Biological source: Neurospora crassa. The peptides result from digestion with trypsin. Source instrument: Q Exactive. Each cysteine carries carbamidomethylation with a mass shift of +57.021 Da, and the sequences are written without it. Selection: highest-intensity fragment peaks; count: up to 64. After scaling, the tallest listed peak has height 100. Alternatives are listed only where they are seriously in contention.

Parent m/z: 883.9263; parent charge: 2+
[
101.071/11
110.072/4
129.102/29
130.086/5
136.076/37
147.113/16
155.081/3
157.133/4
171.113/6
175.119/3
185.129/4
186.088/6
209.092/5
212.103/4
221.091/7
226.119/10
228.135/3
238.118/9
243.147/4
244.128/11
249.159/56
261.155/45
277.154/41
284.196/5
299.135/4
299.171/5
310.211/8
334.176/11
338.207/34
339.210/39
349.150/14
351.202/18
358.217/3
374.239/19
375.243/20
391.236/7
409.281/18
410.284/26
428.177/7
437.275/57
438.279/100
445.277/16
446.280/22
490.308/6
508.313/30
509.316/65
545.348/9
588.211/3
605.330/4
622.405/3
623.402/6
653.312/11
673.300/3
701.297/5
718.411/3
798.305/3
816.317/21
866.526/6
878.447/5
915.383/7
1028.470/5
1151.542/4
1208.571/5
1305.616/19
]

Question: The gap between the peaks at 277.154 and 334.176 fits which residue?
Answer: A difference of 57.022 is observed; it matches glycine (G), residue mass 57.021.

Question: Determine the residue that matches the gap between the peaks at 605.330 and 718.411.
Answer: The difference is 113.081, which corresponds to leucine or isoleucine (L/I), residue mass 113.084.

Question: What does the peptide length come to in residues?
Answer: Residues: 16.

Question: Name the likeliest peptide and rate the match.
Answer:
1. IYGQPGGSECLDVLMK | 99%

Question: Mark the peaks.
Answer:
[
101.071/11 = Q immonium
110.072/4 = unassigned
129.102/29 = y1-H2O
130.086/5 = y1-NH3
136.076/37 = Y immonium
147.113/16 = y1
155.081/3 = unassigned
157.133/4 = unassigned
171.113/6 = unassigned
175.119/3 = unassigned
185.129/4 = unassigned
186.088/6 = unassigned
209.092/5 = unassigned
212.103/4 = internal-PGG
221.091/7 = unassigned
226.119/10 = unassigned
228.135/3 = unassigned
238.118/9 = unassigned
243.147/4 = unassigned
244.128/11 = unassigned
249.159/56 = a2
261.155/45 = unassigned
277.154/41 = b2
284.196/5 = unassigned
299.135/4 = internal-PGGS
299.171/5 = unassigned
310.211/8 = unassigned
334.176/11 = b3
338.207/34 = unassigned
339.210/39 = unassigned
349.150/14 = internal-YGQ
351.202/18 = unassigned
358.217/3 = unassigned
374.239/19 = unassigned
375.243/20 = unassigned
391.236/7 = y3
409.281/18 = unassigned
410.284/26 = unassigned
428.177/7 = internal-PGGSE
437.275/57 = unassigned
438.279/100 = unassigned
445.277/16 = unassigned
446.280/22 = unassigned
490.308/6 = y4
508.313/30 = unassigned
509.316/65 = unassigned
545.348/9 = unassigned
588.211/3 = internal-PGGSEC
605.330/4 = y5
622.405/3 = unassigned
623.402/6 = unassigned
653.312/11 = y12++
673.300/3 = unassigned
701.297/5 = unassigned
718.411/3 = y6
798.305/3 = unassigned
816.317/21 = unassigned
866.526/6 = unassigned
878.447/5 = y7
915.383/7 = unassigned
1028.470/5 = unassigned
1151.542/4 = y10
1208.571/5 = y11
1305.616/19 = y12
]

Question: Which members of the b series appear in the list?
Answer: b2 and b3.